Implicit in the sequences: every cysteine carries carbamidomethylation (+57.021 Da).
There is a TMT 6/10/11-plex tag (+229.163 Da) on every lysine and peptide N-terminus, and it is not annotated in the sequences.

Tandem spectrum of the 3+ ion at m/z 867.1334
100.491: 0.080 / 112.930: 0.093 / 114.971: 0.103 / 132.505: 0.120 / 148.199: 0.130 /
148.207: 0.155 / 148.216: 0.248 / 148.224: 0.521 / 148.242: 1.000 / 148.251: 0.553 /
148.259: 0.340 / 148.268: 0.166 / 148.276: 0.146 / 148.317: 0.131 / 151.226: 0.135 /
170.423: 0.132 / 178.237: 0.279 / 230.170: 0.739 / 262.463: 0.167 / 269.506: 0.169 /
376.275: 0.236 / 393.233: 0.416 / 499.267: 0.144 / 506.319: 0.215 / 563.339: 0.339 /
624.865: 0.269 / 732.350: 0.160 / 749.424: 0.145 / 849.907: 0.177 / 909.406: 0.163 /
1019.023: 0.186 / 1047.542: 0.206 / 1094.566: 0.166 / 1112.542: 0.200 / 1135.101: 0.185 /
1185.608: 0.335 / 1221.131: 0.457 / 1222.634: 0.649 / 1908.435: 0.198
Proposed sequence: YLGPFGTEAGEGEAEKEK
Est. probability: 90%
Modifications: only the fixed ones
Intensity explained: 33%
Bond coverage: 7 of 17
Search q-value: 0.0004
Annotation: [(230.170, "whole tag"), (1222.634, "b10+"), (393.233, "b1+"), (563.339, "b3+"), (624.865, "y7++"), (376.275, "y1+"), (506.319, "b2+"), (1047.542, "y16++"), (1019.023, "y15++"), (1094.566, "b8+")]

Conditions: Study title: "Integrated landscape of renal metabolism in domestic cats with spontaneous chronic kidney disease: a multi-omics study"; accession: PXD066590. The biological material was derived from Felis catus. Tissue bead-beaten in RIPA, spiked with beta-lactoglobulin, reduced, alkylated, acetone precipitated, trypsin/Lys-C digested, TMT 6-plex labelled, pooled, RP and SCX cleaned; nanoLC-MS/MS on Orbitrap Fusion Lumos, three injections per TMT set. Sample details: material: kidney medulla. Peptides were generated by digestion with trypsin. The experiment used Orbitrap Fusion Lumos as its mass spectrometer.